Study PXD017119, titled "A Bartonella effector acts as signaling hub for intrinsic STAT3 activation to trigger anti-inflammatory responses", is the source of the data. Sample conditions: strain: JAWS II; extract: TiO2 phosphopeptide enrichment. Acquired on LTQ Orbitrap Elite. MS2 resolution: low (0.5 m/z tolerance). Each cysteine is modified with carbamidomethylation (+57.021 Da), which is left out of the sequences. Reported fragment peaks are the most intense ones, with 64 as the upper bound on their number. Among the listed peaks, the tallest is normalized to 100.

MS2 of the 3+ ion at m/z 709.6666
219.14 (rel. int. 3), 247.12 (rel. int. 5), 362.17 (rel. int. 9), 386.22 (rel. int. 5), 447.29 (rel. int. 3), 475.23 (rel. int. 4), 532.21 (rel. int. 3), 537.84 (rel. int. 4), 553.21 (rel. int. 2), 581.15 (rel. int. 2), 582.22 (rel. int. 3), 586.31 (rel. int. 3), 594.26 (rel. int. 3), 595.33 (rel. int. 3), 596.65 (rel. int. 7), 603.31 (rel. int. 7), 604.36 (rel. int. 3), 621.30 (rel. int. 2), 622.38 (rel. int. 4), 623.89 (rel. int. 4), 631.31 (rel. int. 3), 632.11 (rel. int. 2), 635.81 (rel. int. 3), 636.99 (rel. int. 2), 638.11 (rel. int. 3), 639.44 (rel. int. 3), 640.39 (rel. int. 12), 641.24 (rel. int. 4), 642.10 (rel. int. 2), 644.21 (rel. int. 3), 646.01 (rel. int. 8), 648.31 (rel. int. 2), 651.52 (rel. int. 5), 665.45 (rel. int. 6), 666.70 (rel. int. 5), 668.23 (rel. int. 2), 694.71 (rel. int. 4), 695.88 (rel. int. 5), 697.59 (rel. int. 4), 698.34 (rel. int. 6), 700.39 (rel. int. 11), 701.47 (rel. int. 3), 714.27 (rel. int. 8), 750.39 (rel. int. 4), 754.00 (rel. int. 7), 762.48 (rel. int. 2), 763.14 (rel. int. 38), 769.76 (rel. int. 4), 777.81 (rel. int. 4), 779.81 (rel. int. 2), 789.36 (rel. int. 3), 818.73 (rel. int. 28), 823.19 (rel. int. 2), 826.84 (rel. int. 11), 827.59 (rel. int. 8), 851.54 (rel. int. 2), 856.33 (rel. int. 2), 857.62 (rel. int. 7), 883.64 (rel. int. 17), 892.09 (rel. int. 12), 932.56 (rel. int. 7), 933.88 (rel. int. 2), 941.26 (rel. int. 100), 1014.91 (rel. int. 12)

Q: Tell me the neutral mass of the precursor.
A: Subtract 1.00728 from the m/z and multiply the result by 3: 2125.978 Da.

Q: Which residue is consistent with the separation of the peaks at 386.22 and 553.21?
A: Gap of 166.99 observed, consistent with residue mass 167.00 for serine (S) with phosphorylation.

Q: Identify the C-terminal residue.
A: Arginine, symbol R.

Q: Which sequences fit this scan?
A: {"VFDLQFSTDSIHLAS(ph)PNR": "99%"}

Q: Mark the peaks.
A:
* 386.22 = y3 +PNR
* 553.21 = y4 +S(ph)
* 537.84 = y9 2+
* 763.14 = y13 2+
* 826.84 = y14 2+ +Q
* 883.64 = y15 2+ +L
* 941.26 = y16 2+ +D
* 1014.91 = y17 2+ +F
* 247.12 = b2 +VF
* 362.17 = b3 +D
* 475.23 = b4 +L
* 603.31 = b5 +Q
* 750.39 = b6 +F
* 639.44 = y6-H3PO4
* 640.39 = y12-H3PO4 2+
* 892.09 = y16-H3PO4 2+
* 219.14 = a2
* 604.36 = b5 iso1

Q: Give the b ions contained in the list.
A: b2, b3, b4, b5 and b6.

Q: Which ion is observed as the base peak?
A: The signal at m/z 941.26 is annotated y16 2+: the last 16 residues (DLQFSTDSIHLASPNR), charge 2+.